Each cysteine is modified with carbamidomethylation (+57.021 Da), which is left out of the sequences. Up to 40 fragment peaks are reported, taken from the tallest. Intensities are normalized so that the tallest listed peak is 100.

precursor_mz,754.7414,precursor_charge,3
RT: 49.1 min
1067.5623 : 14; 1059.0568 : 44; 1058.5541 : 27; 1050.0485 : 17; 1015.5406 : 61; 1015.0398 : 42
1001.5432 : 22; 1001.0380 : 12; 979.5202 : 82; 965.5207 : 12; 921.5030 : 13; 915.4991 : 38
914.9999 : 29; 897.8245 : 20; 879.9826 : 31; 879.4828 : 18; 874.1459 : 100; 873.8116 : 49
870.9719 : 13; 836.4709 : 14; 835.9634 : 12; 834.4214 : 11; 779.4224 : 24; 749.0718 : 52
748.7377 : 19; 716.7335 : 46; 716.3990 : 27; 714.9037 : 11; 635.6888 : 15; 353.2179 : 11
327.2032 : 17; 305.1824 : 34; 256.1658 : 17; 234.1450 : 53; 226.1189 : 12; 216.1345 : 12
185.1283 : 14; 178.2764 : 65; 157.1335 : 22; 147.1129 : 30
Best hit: DLELRRSFAQVLELSAEASK
Probability correct: 90%
Modified residues: none
Monoisotopic mass: 2261.2016 Da
Precursor mass error: +0.4 ppm
Species: Homo sapiens
Precursor neutral mass: 2261.202 Da
Stretches of unproven order: L2-E3, L4-L12
Identified fragments: 147.1129 -> y1, 216.1345 -> y2-18, 234.1450 -> y2, 305.1824 -> y3, 635.6888 -> y17^3, 714.9037 -> b12^2, 716.3990 -> y19^3, 716.7335 -> y19^3 13C, 748.7377 -> p-18^3, 749.0718 -> p-17^3, 779.4224 -> b13^2, 834.4214 -> y8, 835.9634 -> b14^2, 836.4709 -> b14^2 13C, 870.9719 -> b15-17^2, 879.4828 -> b15^2, 879.9826 -> b15^2 13C, 914.9999 -> b16^2, 915.4991 -> b16^2 13C, 979.5202 -> b17^2, 1015.0398 -> b18^2, 1015.5406 -> b18^2 13C, 1050.0485 -> b19-17^2, 1058.5541 -> b19^2, 1059.0568 -> b19^2 13C

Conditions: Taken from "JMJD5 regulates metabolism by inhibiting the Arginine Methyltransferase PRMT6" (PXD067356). The study's record names Homo sapiens and Mus musculus. PAC digest on HILIC beads (KingFisher) with trypsin; nanoLC on 25 cm Aurora C18 column, 70 min gradient; Orbitrap Fusion Lumos, DIA mode (45 windows). The sample: genotype: JMJD5 wild type. Proteins were cut into peptides with trypsin. For these measurements the instrument was Orbitrap Fusion Lumos and fragmentation was done by HCD.